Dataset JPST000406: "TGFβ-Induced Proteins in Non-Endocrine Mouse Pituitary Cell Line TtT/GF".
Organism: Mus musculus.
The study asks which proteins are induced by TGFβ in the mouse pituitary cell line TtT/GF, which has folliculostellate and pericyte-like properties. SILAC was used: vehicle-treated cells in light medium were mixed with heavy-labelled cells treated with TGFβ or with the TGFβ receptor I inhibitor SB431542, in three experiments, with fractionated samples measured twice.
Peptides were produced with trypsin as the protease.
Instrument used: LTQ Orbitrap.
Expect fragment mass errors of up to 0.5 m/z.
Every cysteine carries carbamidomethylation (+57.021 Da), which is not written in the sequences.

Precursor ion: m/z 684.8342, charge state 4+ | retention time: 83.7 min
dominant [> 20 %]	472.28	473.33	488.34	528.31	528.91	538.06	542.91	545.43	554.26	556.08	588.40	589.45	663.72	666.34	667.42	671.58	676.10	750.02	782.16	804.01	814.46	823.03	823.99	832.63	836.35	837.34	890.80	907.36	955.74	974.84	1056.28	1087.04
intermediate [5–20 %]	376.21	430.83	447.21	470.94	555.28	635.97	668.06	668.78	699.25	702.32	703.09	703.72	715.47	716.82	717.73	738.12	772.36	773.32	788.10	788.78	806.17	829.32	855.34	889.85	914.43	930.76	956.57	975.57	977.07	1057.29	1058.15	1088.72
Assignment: QVFDSLHMDPYDLTVDSLDVHAGR[+6.0201], probability 99%
Elemental formula: C113[13C]6H180N32O40S | Calculated monoisotopic mass: 2735.2957 Da | Share of listed intensity explained: 29% | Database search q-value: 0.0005 | Source protein: AMP deaminase 3 (Ampd3, O08739) | Taxon: Mus musculus
Fragment matches:
  488.34 y9++
  538.06 y10++
  545.43 y5
  588.40 y11++
  702.32 y13++
  750.02 y20+++
  832.63 y15++
  837.34 y22+++
  889.85 y16++
  955.74 y17++
  975.57 y9